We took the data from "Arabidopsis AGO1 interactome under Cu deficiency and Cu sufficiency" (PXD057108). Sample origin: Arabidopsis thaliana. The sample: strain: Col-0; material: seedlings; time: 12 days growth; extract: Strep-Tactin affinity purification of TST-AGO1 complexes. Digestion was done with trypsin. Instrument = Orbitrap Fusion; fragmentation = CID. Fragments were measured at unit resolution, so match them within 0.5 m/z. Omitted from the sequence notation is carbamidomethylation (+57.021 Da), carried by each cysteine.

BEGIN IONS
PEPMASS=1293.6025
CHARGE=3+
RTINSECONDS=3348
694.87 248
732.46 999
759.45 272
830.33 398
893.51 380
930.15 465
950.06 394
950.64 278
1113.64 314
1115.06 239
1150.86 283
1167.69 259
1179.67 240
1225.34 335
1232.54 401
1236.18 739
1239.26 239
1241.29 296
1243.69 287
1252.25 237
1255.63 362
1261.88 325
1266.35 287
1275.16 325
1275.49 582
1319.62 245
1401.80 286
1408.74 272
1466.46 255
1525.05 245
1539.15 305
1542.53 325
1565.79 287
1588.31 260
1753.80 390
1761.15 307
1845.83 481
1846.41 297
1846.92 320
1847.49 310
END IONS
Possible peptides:
1. TLMM(+15.99)SLQDDDQNAGTTQIIAKPTPNDDDTPFQ(+0.98)PSR (prob. 20%)
2. TLMM(+15.99)SLQDDDQNAGTTQ(+0.98)IIAKPTPNDDDTPFQPSR (prob. 15%)
3. TLM(+15.99)MSLQDDDQNAGTTQ(+0.98)IIAKPTPNDDDTPFQPSR (prob. 10%)
The peaks do not settle the modification site.
Neutral mass: 3877.786 Da
Peak identities for the first candidate: 732.46 is y6, 1236.18 is y23^2, 1761.15 is b32^2, 950.64 is y17^2, 1408.74 is b26^2 or b12, 1466.46 is b27^2